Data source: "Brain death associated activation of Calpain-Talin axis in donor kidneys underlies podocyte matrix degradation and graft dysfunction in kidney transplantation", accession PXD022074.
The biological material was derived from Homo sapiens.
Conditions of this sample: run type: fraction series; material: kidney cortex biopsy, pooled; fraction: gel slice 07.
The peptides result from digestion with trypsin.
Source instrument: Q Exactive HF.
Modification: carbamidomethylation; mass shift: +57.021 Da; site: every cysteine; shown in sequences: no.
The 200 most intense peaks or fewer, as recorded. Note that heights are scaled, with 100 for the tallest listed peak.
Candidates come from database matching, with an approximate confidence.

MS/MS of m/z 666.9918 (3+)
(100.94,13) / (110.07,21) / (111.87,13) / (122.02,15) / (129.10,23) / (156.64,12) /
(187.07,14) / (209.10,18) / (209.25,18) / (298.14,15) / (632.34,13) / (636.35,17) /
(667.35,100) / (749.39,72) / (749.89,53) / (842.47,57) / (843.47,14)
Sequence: GGEEEPEATKEPLEAERK
Estimated confidence: 0.60
Matched peaks: 129.10 y1-H2O, 187.07 int GE, 298.14 int PEA, 632.34 y5, 636.35 y11 2+, 749.39 y13 2+, 749.89 y13 2+ isotope, 842.47 y7, 843.47 y7 isotope